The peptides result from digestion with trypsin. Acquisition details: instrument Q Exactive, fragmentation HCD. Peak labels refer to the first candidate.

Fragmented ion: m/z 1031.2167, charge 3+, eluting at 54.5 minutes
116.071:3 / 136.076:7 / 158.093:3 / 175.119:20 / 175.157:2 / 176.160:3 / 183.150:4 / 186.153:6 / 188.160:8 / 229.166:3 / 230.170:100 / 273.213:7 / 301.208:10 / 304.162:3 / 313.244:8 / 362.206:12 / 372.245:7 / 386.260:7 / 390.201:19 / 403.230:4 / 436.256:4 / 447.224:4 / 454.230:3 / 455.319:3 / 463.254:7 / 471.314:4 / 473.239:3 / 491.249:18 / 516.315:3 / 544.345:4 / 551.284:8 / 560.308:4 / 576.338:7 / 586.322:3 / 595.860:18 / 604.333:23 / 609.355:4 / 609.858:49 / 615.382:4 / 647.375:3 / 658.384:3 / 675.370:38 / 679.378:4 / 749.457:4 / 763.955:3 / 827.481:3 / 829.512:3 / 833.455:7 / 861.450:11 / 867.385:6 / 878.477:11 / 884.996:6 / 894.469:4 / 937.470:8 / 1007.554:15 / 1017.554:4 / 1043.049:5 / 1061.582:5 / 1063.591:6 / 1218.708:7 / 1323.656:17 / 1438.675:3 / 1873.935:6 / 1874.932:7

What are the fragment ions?
230.170,cleaved tag
609.858,b(6)++
675.370,b(4)+
604.333,b(3)+
175.119,y(1)+
390.201,b(1)+
491.249,b(2)+
1323.656,y(12)+
1007.554,y(8)+
362.206,a(1)+
861.450,b(5)+
937.470,y(17)++
551.284,internal PPLQD
1218.708,b(6)+
1874.932,y(17)+ isotope
833.455,a(5)+
463.254,a(2)+
576.338,a(3)+
136.076,imm(Y)
884.996,b(11)++
1873.935,y(17)+
1043.049,b(15)++
894.469,y(7)+
436.256,internal PPLQ
615.382,internal AWK[+229.1629]
544.345,internal WK[+229.1629]
403.230,y(3)+
679.378,y(5)+
586.322,b(3)-H2O+
647.375,a(4)+
158.093,y(1)-NH3+
1438.675,y(13)+
658.384,b(7)++
473.239,b(2)-H2O+
455.319,internal K[+229.1629]P
516.315,y(4)+
454.230,internal PLQD
827.481,b(10)++
304.162,y(2)+

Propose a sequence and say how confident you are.
[+229.1629]-C[+57.0215]TLAWK[+229.1629]PPLQDGGSDITNYIVER - firm

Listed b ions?
b1, b2, b3, b4, b5, b6, b7, b10, b11 and b15.

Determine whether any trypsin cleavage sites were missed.
None were missed.

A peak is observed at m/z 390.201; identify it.
The peak at m/z 390.201 belongs to b(1)+, i.e. the first residue (C), charge 1+.